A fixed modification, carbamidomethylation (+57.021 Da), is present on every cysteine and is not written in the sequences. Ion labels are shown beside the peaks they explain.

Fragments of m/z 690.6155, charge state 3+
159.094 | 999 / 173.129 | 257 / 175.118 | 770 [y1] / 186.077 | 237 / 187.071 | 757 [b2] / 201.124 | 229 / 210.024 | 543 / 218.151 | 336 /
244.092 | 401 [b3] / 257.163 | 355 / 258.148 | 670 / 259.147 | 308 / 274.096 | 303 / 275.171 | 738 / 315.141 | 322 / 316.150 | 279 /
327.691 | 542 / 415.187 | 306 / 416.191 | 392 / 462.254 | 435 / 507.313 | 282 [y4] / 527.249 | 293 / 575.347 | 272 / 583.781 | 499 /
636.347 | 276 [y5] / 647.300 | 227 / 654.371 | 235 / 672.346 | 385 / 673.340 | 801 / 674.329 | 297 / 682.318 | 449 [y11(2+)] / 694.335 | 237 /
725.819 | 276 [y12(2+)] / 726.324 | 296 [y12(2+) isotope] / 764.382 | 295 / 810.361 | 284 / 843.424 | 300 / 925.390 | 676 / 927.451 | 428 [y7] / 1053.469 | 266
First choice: ADGESCSASMM(+15.99)YQEGKFR, probability 55%; alternatively ADGESCSASM(+15.99)MYQEGKFR, probability 35%
The doubt is over which residue is modified.
Precursor neutral mass: 2068.825 Da

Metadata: Sample from Homo sapiens. Conditions of this sample: material: cord blood plasma. Peptides were generated by digestion with trypsin. Spectra were recorded on Orbitrap Fusion Lumos using HCD fragmentation.